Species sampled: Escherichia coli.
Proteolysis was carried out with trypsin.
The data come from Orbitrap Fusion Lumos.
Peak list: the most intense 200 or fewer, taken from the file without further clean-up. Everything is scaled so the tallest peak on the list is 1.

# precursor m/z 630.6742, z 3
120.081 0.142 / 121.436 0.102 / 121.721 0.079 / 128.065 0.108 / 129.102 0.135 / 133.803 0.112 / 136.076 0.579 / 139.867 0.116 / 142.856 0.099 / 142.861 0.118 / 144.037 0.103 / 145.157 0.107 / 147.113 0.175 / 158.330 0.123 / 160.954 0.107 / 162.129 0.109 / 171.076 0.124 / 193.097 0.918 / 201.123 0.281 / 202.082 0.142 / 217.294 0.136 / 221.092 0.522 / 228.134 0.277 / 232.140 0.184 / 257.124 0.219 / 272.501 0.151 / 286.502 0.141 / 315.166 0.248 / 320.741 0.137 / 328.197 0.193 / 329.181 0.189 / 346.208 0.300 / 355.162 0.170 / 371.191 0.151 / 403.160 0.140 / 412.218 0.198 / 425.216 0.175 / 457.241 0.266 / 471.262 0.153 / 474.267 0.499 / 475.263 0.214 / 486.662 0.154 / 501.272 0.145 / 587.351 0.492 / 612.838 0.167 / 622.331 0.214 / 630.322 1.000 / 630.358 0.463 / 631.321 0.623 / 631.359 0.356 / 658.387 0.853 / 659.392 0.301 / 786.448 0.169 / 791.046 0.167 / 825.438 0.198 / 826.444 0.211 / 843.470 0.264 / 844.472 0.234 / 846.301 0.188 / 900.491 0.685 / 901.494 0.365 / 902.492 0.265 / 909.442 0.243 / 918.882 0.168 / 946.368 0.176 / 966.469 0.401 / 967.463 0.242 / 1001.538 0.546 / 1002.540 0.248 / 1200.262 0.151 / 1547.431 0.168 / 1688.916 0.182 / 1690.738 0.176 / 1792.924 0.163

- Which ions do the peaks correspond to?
  129.10 → y(1)-H2O
136.08 → Y immonium
147.11 → y(1)
193.10 → a(2)
201.12 → y(2)-NH3
202.08 → int NS
221.09 → b(2)
228.13 → int IN
257.12 → int QQ
315.17 → int INS
328.20 → y(3)-H2O
329.18 → y(3)-NH3
346.21 → y(3)
457.24 → y(4)-NH3
474.27 → y(4)
501.27 → y(10) 2+
587.35 → y(5)
612.84 → y(13)-H2O 2+
658.39 → y(6)
659.39 → y(6) iso1
786.45 → y(7)
826.44 → y(8)-NH3
843.47 → y(8)
844.47 → y(8) iso1
900.49 → y(9)
901.49 → y(9) iso1
902.49 → y(9) iso2
1001.54 → y(10)
1002.54 → y(10) iso1

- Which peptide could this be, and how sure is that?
  #1 GYINSLGALTGGQALQQAK - 99%
Looks chimeric with: VTDIEPGLVGGTEFSNVR/3 at m/z 630.66, with y(4) 475.26, y(5) 622.33, b(8) 825.44, y(8) 909.44, y(9) 966.47